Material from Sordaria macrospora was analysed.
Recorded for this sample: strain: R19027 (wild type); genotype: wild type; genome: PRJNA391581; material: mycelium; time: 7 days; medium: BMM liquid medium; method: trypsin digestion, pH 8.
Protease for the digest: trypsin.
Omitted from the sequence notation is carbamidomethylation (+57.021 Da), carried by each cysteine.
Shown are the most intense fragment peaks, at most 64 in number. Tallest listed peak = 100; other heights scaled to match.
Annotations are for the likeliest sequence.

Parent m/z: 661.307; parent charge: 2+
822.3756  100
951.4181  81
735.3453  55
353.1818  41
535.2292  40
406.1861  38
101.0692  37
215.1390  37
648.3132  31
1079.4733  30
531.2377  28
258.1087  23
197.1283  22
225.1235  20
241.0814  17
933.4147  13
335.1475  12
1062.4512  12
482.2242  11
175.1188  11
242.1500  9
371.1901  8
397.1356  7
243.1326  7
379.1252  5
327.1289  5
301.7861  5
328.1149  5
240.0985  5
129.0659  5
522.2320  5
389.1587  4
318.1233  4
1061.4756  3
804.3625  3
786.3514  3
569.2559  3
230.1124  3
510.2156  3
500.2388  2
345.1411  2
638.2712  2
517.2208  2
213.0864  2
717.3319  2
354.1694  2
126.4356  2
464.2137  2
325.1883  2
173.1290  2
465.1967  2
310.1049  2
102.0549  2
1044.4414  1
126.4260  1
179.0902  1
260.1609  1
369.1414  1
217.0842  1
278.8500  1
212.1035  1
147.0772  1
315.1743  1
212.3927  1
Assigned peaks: y7 = 822.3756; y8 = 951.4181; b3 = 258.1087; b4 = 371.1901; b5 = 500.2388; y7-H2O = 804.3625; y8-H2O = 933.4147; b3-H2O = 240.0985; b4-H2O = 353.1818; b5-H2O = 482.2242; a1 = 102.0549; a3 = 230.1124; int(GAL) = 242.1500
Candidate sequences:
1) EGALEM(ox)M(ox)EGIPL (0.70)
Observed mass: 1320.599 Da